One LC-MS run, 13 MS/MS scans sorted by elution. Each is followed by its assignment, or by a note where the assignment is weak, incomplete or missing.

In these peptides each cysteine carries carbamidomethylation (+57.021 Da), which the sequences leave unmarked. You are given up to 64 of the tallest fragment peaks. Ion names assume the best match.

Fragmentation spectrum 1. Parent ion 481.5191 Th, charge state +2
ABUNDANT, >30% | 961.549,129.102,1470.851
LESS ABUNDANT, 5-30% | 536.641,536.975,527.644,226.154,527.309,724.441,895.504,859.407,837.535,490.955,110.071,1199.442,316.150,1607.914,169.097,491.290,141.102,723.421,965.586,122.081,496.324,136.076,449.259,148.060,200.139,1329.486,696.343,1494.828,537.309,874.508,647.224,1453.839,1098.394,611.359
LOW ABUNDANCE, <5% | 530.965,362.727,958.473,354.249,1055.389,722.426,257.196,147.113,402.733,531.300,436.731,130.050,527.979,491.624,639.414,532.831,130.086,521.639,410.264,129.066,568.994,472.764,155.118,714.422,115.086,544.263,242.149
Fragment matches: no ion series assigned
Match: not identified

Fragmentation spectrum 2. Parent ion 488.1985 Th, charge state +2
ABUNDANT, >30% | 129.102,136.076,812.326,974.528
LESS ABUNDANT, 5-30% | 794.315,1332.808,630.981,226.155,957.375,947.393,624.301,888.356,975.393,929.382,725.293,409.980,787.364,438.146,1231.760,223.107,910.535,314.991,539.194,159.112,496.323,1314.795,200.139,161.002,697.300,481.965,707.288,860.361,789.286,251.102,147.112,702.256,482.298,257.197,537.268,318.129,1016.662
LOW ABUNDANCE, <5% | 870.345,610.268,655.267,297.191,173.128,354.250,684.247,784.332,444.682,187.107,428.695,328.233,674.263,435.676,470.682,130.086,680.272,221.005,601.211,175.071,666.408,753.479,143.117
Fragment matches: no ion series assigned
Match: unassigned

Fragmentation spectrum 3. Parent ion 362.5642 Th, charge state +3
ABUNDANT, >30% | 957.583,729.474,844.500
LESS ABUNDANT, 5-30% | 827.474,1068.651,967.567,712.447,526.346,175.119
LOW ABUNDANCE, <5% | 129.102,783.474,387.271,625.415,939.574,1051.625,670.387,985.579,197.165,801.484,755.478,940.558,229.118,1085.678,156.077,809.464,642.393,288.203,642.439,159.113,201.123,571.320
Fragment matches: no ion series assigned
Match: none found

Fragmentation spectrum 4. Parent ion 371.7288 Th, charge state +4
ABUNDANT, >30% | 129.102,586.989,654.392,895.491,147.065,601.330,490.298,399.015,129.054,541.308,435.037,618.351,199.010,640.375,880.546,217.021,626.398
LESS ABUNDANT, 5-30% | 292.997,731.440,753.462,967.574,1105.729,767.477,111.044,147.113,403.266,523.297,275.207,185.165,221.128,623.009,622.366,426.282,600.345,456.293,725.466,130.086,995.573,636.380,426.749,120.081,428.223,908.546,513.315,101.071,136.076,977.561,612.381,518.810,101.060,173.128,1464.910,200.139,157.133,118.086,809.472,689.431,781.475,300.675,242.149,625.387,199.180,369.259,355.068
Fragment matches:
- 147.113: y1 +K
- 275.207: y2 +K
- 403.266: y4 +GA
- 490.298: y5 +S
- 618.351: y6 +Q
- 731.440: y7 +L
- 636.380: y12^2
- 369.259: b3 +VIR
- 456.293: b4 +S
- 640.375: b6 +PS
- 753.462: b7 +L
- 129.102: y1-H2O
- 130.086: y1-NH3
- 600.345: y6-H2O
- 601.330: y6-NH3
- 300.675: y6-H2O^2
- 622.366: b6-H2O
- 185.165: a2
- 612.381: a6
- 725.466: a7
- 428.223: int RSPS
- 101.071: immonium Q
Match: VIRSPSLLQSGAKK (0.99)
Chemical formula: C65H118N20O19; Monoisotopic mass: 1482.8882 Da; Protein's organism: Homo sapiens

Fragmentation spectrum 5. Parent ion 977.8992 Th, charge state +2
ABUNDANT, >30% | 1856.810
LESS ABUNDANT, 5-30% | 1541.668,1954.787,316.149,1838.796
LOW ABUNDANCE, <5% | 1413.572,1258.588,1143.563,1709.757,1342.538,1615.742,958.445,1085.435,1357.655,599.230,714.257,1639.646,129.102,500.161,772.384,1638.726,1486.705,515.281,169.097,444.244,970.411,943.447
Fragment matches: no ion series assigned
Match: no peptide assigned

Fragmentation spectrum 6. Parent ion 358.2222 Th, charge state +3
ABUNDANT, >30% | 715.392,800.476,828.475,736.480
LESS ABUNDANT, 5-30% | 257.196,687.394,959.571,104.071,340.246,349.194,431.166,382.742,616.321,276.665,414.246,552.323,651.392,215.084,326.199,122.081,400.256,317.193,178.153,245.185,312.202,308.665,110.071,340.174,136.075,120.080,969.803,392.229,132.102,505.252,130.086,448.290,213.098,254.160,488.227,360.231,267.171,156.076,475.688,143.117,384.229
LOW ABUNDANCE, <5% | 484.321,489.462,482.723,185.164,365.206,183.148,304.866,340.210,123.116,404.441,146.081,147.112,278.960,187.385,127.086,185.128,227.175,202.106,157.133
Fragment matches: no ion series assigned
Match: no peptide assigned

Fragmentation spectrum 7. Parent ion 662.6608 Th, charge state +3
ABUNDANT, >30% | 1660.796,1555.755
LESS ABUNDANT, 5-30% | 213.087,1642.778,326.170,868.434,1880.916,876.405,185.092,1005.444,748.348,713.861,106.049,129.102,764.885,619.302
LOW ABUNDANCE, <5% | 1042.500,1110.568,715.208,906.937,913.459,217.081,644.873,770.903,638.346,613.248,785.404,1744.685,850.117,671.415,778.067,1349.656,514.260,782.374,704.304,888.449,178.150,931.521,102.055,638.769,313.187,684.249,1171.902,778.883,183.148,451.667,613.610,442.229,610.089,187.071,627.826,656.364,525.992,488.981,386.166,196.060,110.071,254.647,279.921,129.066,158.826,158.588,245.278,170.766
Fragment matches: no ion series assigned
Match: none found

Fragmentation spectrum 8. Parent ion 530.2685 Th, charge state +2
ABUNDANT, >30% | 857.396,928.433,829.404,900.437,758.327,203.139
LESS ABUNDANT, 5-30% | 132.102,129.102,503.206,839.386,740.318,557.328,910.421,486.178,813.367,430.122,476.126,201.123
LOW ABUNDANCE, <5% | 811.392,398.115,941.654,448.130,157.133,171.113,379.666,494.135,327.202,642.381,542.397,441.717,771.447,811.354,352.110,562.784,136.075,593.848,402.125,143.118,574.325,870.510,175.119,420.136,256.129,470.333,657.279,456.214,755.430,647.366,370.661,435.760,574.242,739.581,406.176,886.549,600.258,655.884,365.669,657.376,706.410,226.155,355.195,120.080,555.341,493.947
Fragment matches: no ion series assigned
Match: not identified

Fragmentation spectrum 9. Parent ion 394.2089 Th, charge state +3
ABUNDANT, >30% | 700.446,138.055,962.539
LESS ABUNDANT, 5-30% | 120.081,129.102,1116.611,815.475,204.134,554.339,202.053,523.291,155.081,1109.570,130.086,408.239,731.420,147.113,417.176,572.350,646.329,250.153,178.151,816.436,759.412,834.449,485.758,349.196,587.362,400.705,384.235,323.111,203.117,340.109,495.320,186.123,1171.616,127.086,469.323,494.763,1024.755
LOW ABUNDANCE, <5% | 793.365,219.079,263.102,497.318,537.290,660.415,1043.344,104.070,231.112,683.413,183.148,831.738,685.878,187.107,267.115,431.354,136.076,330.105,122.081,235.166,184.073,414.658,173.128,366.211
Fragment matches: no ion series assigned
Match: unassigned

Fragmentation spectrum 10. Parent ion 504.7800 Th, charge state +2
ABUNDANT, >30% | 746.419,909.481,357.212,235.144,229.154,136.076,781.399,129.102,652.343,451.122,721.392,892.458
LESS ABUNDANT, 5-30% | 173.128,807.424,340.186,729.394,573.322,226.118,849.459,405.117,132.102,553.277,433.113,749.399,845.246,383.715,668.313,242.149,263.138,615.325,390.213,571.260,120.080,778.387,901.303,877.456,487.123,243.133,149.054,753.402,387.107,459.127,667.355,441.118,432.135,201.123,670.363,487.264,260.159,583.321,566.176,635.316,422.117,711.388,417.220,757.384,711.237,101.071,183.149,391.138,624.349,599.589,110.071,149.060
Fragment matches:
- 132.102: y1 +L
- 260.159: y2 +Q
- 357.212: y3 +P
- 746.419: y6 +KNF
- 909.481: y7 +Y
- 263.138: b2 +VY
- 652.343: b5 +KNF
- 749.399: b6 +P
- 877.456: b7 +Q
- 242.149: y2-H2O
- 243.133: y2-NH3
- 340.186: y3-NH3
- 729.394: y6-NH3
- 892.458: y7-NH3
- 487.264: b4-H2O
- 635.316: b5-NH3
- 235.144: a2
- 624.349: a5
- 849.459: a7
- 226.118: int PQ
- 390.213: int KNF
- 553.277: int YKNF
- 101.071: immonium Q
- 120.080: immonium F
- 136.076: immonium Y
Match: VYKNFPQL (0.90)
Chemical formula: C49H73N11O12; Monoisotopic mass: 1007.5440 Da; Protein's organism: Homo sapiens

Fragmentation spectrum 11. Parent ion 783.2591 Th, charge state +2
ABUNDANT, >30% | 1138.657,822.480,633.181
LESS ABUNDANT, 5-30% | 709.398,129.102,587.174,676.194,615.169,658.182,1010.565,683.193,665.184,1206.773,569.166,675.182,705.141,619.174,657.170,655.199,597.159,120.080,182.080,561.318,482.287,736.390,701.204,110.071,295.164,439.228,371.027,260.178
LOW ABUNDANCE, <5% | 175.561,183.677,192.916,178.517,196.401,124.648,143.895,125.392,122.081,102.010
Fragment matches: no ion series assigned
Match: unidentified

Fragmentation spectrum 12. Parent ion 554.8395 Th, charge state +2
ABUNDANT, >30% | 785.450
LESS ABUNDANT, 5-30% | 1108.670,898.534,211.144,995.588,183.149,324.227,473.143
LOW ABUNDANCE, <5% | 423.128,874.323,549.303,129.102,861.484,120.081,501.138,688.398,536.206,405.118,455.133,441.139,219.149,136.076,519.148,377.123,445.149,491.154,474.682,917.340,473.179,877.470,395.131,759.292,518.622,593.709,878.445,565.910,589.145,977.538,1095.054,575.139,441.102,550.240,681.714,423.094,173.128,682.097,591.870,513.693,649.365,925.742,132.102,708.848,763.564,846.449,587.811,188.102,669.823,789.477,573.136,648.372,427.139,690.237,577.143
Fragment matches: no ion series assigned
Match: unidentified

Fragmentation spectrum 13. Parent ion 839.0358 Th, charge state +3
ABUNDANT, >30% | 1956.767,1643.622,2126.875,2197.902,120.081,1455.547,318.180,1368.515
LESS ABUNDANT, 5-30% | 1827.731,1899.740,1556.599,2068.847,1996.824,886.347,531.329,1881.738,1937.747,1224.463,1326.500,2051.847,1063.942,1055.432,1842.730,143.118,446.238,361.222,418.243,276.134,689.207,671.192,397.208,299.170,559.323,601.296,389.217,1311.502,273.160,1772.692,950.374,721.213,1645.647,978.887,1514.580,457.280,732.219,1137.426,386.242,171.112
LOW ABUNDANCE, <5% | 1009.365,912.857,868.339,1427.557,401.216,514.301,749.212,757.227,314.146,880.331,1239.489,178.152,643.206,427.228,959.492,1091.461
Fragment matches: no ion series assigned
Match: no confident match

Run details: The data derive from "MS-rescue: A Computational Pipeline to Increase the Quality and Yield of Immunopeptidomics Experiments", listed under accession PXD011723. The sample is from Homo sapiens. Sample details: strain: Jurkat; material: cells; health: T-cell acute lymphoblastic leukemia; treatment: lysis with Triton X-100; dose: 0.113% (w/v); detergent concentration: high relative to critical micelle concentration; extract: HLA class I immunoprecipitation (W6/32); fraction: pooled odd fractions. No enzymatic digestion preceded the measurement of these peptides. Note that the instrument was Orbitrap Fusion Lumos.